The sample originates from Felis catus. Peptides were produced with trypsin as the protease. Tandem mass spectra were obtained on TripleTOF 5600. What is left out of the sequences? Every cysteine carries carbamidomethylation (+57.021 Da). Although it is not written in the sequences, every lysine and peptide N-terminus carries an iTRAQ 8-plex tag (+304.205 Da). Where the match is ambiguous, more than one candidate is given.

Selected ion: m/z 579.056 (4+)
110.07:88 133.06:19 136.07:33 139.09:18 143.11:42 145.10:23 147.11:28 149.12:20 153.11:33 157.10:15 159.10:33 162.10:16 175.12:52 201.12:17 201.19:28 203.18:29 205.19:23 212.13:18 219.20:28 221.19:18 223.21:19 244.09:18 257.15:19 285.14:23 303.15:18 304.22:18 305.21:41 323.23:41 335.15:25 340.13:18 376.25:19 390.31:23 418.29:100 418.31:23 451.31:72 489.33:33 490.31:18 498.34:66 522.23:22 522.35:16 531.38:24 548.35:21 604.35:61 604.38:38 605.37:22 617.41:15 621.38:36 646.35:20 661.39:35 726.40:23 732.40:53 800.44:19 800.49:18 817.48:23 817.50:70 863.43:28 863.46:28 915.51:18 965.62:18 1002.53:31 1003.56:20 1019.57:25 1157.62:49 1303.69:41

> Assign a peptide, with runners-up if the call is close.
IADQMFFHSDYRPLIR [0.99]

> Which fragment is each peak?
y1 (175.12); y4 (498.34); y6 (817.50); y8 (1019.57); y10 (1303.69); b1 (418.29); b2 (489.33); b3 (604.35); b5 (863.46); y6-NH3 (800.49); y7-NH3 (915.51); y8-NH3 (1002.53); a1 (390.31); internal-HSD (340.13); internal-SDYR (522.23); imm. H (110.07); imm. Y (136.07); tag ion (305.21)